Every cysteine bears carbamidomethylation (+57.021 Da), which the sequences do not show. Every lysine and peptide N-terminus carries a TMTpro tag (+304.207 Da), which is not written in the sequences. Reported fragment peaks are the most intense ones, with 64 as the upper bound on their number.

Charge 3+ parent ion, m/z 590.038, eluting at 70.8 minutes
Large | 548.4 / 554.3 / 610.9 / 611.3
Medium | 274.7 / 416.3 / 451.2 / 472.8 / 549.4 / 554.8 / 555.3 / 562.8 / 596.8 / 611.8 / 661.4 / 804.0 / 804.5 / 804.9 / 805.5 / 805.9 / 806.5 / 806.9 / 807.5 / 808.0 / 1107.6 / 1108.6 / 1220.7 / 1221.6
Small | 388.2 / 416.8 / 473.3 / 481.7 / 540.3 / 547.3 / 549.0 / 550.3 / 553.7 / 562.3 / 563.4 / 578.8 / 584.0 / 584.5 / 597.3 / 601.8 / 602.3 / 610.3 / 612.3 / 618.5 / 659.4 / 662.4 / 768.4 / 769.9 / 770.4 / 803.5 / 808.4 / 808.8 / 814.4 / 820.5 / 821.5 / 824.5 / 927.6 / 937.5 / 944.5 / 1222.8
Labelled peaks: y1 = 451.2 | y2 = 548.4 | y2++ = 274.7 | y3 = 661.4 | y4 = 824.5 | y5 = 937.5 | b4++ = 416.3 | b5 = 944.5 | b5++ = 472.8 | b6 = 1107.6 | b6++ = 554.3 | b7 = 1220.7 | b7++ = 610.9 | b8++ = 659.4 | y4-NH3 = 807.5 | b4-NH3 = 814.4 | b5-NH3 = 927.6 | y3 13C = 662.4 | b6 13C = 1108.6 | b7 13C = 1221.6
Peptide call: RQLELYLPK
Confidence: 0.99
Runners-up: nothing close
Share of listed intensity explained: 49%
Bond coverage: 5 of 8
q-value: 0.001

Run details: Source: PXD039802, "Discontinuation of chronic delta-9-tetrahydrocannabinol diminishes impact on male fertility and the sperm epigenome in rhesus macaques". Sample from Macaca mulatta. Sample conditions: run type: fraction series; material: seminal fluid; mixed conditions: pre-THC, moderate THC, heavy THC and post-discontinuation samples plus pooled reference. For digestion, trypsin was used. Instrument used: Orbitrap Fusion. Fragment tolerance: 0.5 m/z.